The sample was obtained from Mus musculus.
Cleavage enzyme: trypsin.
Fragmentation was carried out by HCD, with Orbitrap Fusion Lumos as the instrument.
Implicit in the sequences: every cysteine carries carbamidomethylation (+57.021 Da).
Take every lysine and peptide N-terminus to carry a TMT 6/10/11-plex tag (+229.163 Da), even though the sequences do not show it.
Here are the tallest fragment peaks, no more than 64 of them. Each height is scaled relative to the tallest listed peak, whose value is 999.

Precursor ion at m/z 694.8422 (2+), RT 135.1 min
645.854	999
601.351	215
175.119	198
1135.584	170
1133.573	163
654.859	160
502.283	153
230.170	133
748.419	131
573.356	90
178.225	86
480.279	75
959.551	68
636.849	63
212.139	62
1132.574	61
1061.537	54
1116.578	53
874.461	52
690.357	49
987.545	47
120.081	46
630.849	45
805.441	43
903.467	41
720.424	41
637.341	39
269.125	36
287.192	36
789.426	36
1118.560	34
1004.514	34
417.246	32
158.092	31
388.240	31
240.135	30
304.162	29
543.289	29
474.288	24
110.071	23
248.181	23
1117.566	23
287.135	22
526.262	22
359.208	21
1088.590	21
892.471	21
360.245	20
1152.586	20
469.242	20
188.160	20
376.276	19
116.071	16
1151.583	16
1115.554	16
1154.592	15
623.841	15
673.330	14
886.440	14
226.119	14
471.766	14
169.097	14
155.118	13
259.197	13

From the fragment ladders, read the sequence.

The neutral mass calculated from the precursor m/z 694.8422 and charge 2+ is 1387.670 Da.

Beginning at water plus a proton (19.018), read the y ions from the C-terminus:
y1 175.119: +156.101 = R
y2 304.162: +129.043 = E
y3 417.246: +113.084 = L/I
From the final y ion to the full peptide (MH+): 971.43 = an unresolved gap

b series, read from the N-terminus, starting from a proton (1.007):
b1 287.192: +286.185 = G with the terminal +229.16
b2 388.240: +101.048 = T
b3 502.283: +114.043 = N
b4 601.351: +99.068 = V
b5 748.419: +147.068 = F
b6 805.441: +57.022 = G

From b 805.441, y 417.246 and the neutral mass: 167.00 = S(+79.97)

The sequence assigned to this spectrum is GTNVFGS[+79.9663]LER, and its computed mass is 1387.670 Da. Caveat: nothing in these steps tells L from I.

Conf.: almost certain
Assigned peaks:
y1: 175.119
y2: 304.162
y3: 417.246
b1: 287.192
b2: 388.240
b3: 502.283
b4: 601.351
b5: 748.419
b6: 805.441
y1-17: 158.092
y2-17: 287.135
y5-98: 543.289
y6-98: 690.357
y7-98: 789.426
y8-98: 903.467
y9-98: 1004.514
b7-98: 874.461
b8-98: 987.545
a1: 259.197
a2: 360.245
a3: 474.288
a4: 573.356
a5: 720.424
precursor-98^2: 645.854
imm F: 120.081
whole tag: 230.170